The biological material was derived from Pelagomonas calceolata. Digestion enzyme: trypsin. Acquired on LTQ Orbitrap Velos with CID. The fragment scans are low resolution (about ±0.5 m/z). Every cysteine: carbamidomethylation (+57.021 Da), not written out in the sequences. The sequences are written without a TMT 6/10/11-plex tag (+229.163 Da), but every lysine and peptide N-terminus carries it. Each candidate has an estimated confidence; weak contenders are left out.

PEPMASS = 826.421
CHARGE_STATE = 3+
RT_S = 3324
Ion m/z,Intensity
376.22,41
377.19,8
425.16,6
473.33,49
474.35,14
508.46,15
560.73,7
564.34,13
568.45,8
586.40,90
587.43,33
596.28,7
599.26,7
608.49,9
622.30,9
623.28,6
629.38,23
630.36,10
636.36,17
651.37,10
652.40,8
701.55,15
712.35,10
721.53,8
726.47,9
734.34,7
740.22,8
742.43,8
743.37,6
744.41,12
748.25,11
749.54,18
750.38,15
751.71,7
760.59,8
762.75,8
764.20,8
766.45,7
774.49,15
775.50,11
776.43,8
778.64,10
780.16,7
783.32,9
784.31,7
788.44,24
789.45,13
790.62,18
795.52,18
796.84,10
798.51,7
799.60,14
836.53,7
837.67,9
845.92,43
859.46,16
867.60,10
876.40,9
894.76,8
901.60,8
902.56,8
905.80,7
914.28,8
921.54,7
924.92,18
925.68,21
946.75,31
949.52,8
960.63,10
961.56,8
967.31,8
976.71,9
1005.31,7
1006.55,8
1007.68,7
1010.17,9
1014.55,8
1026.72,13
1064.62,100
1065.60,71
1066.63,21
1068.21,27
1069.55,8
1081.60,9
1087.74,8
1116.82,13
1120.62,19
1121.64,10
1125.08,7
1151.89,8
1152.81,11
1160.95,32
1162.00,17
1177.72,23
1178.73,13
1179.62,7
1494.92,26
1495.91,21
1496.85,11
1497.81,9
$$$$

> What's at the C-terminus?
Arginine (R).

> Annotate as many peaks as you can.
- 629.38: y7
- 744.41: y8 +D
- 508.46: y10 2+ +RD
- 622.30: y12 2+ +VE
- 845.92: y16 2+
- 946.75: y18 2+ +SD
- 1068.21: y21 2+ +GAD
- 586.40: b4
- 788.44: b6 +SD
- 1006.55: b8 +AF
- 867.60: b14 2+
- 924.92: b15 2+ +D
- 960.63: b16 2+ +A
- 1010.17: b17 2+ +V
- 1116.82: b20 2+ +AAA
- 726.47: y8-H2O
- 836.53: y16-H2O 2+
- 568.45: b4-H2O
- 859.46: y9 or b7
- 587.43: b4 isotope
- 630.36: y7 isotope
- 789.45: b6 isotope

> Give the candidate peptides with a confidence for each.
LGADSDAFVEVERDDAVAAAAR (confidence 99%)

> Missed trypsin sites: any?
missed=1; after R13.

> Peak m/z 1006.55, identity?
Ion b8 is the peak at m/z 1006.55: the first 8 residues (LGADSDAF), charge 1+.

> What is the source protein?
PARP (PECAL_4P19830, A0A8J2SWK4), residues 609 to 630 (not unique: other genes encoding it, 1).